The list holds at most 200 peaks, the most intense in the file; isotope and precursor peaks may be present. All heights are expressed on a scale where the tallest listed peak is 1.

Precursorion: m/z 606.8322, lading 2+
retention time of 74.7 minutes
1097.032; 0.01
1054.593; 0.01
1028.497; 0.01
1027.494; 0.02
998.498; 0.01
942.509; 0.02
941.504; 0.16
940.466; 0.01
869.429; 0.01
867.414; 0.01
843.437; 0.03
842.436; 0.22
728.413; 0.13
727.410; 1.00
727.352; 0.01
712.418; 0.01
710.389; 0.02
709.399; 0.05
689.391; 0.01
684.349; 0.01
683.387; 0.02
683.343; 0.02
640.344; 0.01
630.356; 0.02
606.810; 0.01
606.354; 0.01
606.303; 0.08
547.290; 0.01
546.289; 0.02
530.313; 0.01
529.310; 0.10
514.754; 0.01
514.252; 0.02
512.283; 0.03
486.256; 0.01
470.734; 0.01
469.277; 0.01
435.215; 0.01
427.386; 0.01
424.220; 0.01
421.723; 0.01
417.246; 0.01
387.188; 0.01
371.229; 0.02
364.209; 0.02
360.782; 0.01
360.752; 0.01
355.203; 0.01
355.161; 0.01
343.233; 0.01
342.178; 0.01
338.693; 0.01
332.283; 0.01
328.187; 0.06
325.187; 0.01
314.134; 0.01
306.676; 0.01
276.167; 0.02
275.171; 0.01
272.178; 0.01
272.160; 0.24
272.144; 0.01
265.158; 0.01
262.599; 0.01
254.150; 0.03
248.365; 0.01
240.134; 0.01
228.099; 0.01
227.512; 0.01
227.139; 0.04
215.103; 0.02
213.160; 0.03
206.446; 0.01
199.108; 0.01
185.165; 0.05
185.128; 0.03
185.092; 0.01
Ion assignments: 276.167 (y2 +TR), 529.310 (y5 +PGV), 630.356 (y6 +T), 727.410 (y7 +P), 364.209 (y7(2+)), 842.436 (y8 +D), 421.723 (y8(2+)), 941.504 (y9 +V), 1054.593 (y10 +I), 272.160 (b3 +SAI), 371.229 (b4 +V), 486.256 (b5 +D), 512.283 (y5-NH3), 306.676 (y6-H2O(2+)), 709.399 (y7-H2O), 710.389 (y7-NH3), 355.203 (y7-H2O(2+)), 254.150 (b3-H2O), 343.233 (a4), 185.128 (int. AI), 185.165 (int. IV-CO), 199.108 (int. PT), 213.160 (int. IV), 215.103 (int. VD), 314.134 (int. DPT), 328.187 (int. IVD), 530.313 (y5+i), 728.413 (y7+i), 843.437 (y8+i), 942.509 (y9+i)
Top candidate: SAIVDPTPGVTR
How sure: high, 99%
Mods: none
Theoretical neutral mass: 1211.6510 Da
Error: -1.0 ppm
Intensity explained: 80%
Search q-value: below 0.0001
Organism: Chlorobaculum tepidum
Measured neutral mass: 1211.650 Da
Stretches of unproven order: S1-A2, P8-V10, T11-R12

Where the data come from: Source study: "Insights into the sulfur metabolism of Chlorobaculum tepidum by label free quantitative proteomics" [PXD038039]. The material is from Chlorobaculum tepidum TLS. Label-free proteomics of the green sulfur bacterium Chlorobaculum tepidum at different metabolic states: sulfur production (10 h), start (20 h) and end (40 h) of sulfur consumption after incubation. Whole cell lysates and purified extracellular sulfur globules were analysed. The proteins underwent trypsin digestion. The experiment used HCD for fragmentation.